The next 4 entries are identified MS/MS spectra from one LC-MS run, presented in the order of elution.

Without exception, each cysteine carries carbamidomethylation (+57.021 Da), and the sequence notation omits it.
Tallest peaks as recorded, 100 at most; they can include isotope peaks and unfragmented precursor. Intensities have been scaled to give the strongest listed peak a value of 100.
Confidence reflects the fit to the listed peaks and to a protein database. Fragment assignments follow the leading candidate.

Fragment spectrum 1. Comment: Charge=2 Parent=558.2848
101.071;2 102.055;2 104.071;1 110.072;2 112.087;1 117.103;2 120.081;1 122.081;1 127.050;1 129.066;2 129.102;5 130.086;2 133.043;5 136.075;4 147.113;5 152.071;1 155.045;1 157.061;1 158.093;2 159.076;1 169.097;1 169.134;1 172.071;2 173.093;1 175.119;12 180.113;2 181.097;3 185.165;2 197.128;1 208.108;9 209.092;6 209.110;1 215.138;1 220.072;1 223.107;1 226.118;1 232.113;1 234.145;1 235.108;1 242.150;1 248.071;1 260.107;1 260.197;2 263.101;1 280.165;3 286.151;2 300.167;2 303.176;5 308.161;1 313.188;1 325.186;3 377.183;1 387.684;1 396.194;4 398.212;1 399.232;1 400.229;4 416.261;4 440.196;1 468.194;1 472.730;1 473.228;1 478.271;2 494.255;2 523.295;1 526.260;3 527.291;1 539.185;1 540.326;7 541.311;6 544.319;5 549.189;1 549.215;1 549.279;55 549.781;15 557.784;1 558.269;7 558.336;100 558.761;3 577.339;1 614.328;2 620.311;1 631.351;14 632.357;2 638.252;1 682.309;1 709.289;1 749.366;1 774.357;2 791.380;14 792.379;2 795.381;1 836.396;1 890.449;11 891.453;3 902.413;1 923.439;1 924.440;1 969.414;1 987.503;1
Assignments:
175.119 → y1
303.176 → y2
416.261 → y3
544.319 → y4
631.351 → y5
791.380 → y6
396.194 → y6^2+
890.449 → y7
987.503 → y8
494.255 → y8^2+
226.118 → b2
325.186 → b3
158.093 → y1-NH3
286.151 → y2-NH3
399.232 → y3-NH3
527.291 → y4-NH3
614.328 → y5-NH3
774.357 → y6-NH3
387.684 → y6-NH3^2+
208.108 → b2-H2O
209.092 → b2-NH3
308.161 → b3-NH3
468.194 → b4-NH3
795.381 → b7-H2O
923.439 → b8-H2O
101.071 → a1
549.279 → prec-H2O^2+
169.134 → int. PV-CO
197.128 → int. PV
220.072 → int. CS-CO
232.113 → int. VC-CO
242.150 → int. QL
248.071 → int. CS
260.107 → int. VC
112.087 → R-NH3 immonium
133.043 → C(cam) immonium
209.110 → b2-H2O 13C
549.781 → prec-H2O^2+ 13C
632.357 → y5 13C
792.379 → y6 13C
891.453 → y7 13C
924.440 → b8-H2O 13C
Rank 1: QPVCSQLQR
Est. probability: 99%
Molecular formula: C45H78N16O15S; Mass error: -0.3 ppm; Precursor neutral mass: 1114.555 Da
Probable co-eluting peptide: GNDDHVAM(ox)IK, 2+, precursor 558.26. Ions: y1 147.113, b2 172.071, y2 260.197, y4 478.271, b5 539.185, y5 577.339, b6 638.252, b7 709.289, b9 969.414

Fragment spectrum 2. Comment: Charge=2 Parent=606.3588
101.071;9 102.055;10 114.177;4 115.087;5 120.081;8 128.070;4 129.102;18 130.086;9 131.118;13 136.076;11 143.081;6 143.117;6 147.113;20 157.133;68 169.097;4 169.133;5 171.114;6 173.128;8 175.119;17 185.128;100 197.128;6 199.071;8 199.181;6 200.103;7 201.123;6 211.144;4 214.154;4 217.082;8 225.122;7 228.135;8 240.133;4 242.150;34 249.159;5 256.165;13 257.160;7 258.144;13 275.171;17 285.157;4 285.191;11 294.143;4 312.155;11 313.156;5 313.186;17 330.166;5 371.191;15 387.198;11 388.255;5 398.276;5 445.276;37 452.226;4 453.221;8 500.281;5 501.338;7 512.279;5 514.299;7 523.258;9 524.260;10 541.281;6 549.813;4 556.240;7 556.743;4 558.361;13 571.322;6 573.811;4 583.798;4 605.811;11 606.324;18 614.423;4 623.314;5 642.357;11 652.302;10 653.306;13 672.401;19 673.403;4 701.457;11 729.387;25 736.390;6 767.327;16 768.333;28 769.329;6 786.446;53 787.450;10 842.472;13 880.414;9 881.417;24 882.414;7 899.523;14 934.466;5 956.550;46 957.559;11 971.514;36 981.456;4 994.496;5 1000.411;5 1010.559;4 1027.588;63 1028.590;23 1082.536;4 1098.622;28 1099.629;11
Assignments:
147.113 → y1
275.171 → y2
388.255 → y3
445.276 → y4
558.361 → y5
672.401 → y6
786.446 → y7
899.523 → y8
956.550 → y9
1027.588 → y10
514.299 → y10^2+
1098.622 → y11
549.813 → y11^2+
185.128 → b2
256.165 → b3
313.186 → b4
129.102 → y1-H2O
130.086 → y1-NH3
257.160 → y2-H2O
258.144 → y2-NH3
1010.559 → y10-NH3
157.133 → a2
285.191 → a4
115.087 → int. AA-CO
143.081 → int. AA
143.117 → int. GL-CO
171.114 → int. GL
200.103 → int. AAG
214.154 → int. IQ-CO
228.135 → int. LN
242.150 → int. IQ
285.157 → int. GLN
101.071 → Q immonium
673.403 → y6 13C
787.450 → y7 13C
957.559 → y9 13C
1028.590 → y10 13C
1099.629 → y11 13C
Rank 1: IAAGLNNLGIQK
Est. probability: 99%
Molecular formula: C53H94N16O16; Mass error: -0.3 ppm; Organism: Marchantia polymorpha; Precursor neutral mass: 1210.703 Da

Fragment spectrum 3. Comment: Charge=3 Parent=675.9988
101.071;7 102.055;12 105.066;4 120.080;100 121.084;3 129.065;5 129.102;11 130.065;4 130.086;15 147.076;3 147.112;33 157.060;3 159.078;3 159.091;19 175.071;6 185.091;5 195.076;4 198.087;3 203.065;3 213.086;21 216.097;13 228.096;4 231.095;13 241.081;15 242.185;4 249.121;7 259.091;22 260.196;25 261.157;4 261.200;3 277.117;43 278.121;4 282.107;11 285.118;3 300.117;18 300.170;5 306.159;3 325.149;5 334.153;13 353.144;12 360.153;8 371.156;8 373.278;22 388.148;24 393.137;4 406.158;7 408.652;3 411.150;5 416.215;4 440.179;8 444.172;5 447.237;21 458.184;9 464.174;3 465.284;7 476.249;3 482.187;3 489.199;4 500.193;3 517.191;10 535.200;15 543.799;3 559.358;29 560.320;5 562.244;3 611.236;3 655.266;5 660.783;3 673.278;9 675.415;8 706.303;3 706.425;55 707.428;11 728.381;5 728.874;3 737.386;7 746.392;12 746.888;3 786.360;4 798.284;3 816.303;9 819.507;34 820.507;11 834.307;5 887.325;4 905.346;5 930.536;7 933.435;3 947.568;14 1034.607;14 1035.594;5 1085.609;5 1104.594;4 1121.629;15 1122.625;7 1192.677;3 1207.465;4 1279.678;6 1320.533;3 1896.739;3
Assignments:
147.112 → y1
260.196 → y2
373.278 → y3
559.358 → y4
706.425 → y5
819.507 → y6
947.568 → y7
1121.629 → y9
746.392 → y13^2+
259.091 → b2
406.158 → b3
535.200 → b4
834.307 → b7
905.346 → b8
1207.465 → b11
129.102 → y1-H2O
130.086 → y1-NH3
242.185 → y2-H2O
930.536 → y7-NH3
1104.594 → y9-NH3
737.386 → y13-H2O^2+
241.081 → b2-H2O
388.148 → b3-H2O
517.191 → b4-H2O
816.303 → b7-H2O
102.055 → a1
231.095 → a2
147.076 → int. SS-CO
157.060 → int. SS-H2O
175.071 → int. SS
185.091 → int. PD-CO
198.087 → int. SQ-H2O
203.065 → int. DS
213.086 → int. PD
216.097 → int. SQ
249.121 → int. EF-CO
261.157 → int. IF
277.117 → int. EF
282.107 → int. PDS-H2O
300.117 → int. PDS
300.170 → int. WL
306.159 → int. FW-CO
334.153 → int. FW
371.156 → int. PDSA
416.215 → int. SSQI
447.237 → int. IFW
458.184 → int. PDSAS
476.249 → int. SQIF
489.199 → int. FEPD
560.320 → int. IFWL
101.071 → Q immonium
120.080 → F immonium
159.091 → W immonium
121.084 → F immonium 13C
261.200 → y2 13C
278.121 → int. EF 13C
707.428 → y5 13C
746.888 → y13^2+ 13C
820.507 → y6 13C
1122.625 → y9 13C
Rank 1: EEFEPDSASSQIFWLLK
Est. probability: 99%
Molecular formula: C94H136N20O30; Mass error: +0.7 ppm; Precursor neutral mass: 2024.975 Da

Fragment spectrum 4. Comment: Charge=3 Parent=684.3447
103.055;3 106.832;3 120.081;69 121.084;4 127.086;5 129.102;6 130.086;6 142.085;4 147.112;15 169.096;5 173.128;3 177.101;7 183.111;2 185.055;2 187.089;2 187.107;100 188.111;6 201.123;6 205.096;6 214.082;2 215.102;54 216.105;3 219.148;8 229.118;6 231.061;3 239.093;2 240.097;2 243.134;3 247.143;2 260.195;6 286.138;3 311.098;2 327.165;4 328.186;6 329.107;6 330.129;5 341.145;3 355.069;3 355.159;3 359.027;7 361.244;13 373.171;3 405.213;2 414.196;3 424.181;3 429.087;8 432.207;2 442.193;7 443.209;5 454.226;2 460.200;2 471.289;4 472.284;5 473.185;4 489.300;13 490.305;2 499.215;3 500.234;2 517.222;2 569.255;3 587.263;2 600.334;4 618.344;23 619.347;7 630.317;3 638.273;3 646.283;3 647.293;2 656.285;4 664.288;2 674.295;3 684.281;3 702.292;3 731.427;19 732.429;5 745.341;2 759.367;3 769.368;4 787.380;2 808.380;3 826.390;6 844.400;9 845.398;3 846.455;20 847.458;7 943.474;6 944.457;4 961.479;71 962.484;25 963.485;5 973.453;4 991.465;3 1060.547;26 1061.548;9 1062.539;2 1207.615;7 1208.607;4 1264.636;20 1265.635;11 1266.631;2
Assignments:
147.112 → y1
260.195 → y2
361.244 → y3
489.300 → y4
618.344 → y5
731.427 → y6
846.455 → y7
961.479 → y8
1060.547 → y9
1207.615 → y10
1264.636 → y11
215.102 → b2
328.186 → b3
443.209 → b4
500.234 → b5
587.263 → b6
674.295 → b7
787.380 → b8
844.400 → b9
991.465 → b10
129.102 → y1-H2O
130.086 → y1-NH3
471.289 → y4-H2O
600.334 → y5-H2O
943.474 → y8-H2O
944.457 → y8-NH3
569.255 → b6-H2O
656.285 → b7-H2O
769.368 → b8-H2O
826.390 → b9-H2O
973.453 → b10-H2O
187.107 → a2
173.128 → int. SL-CO
177.101 → int. GF-CO
183.111 → int. SL-H2O
201.123 → int. SL
205.096 → int. GF
219.148 → int. FV-CO
229.118 → int. LD
231.061 → int. DD
243.134 → int. LE
247.143 → int. FV
286.138 → int. LDG
330.129 → int. VDD
373.171 → int. LDGS
405.213 → int. SLGF
473.185 → int. DDLE
120.081 → F immonium
121.084 → F immonium 13C
188.111 → a2 13C
216.105 → b2 13C
490.305 → y4 13C
619.347 → y5 13C
732.429 → y6 13C
845.398 → b9 13C
847.458 → y7 13C
962.484 → y8 13C
963.485 → y8 13C2
1061.548 → y9 13C
1265.635 → y11 13C
1266.631 → y11 13C2
Rank 1: DVLDGSSLGFVDDLEQTLK
Est. probability: 99%
Molecular formula: C89H143N21O34; Mass error: +0.8 ppm; Precursor neutral mass: 2050.012 Da

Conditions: The specimen is from Marchantia polymorpha. Sample conditions: run type: fraction series; material: thallus with rhizoids; pooled conditions: Tak-1, Tak-2, Mpfer-1, Mpmri-1; extract: strong cation exchange fractionation; fraction: SCX fraction 6. The sample was digested using trypsin. MS instrument: Q Exactive Plus | fragmentation: HCD.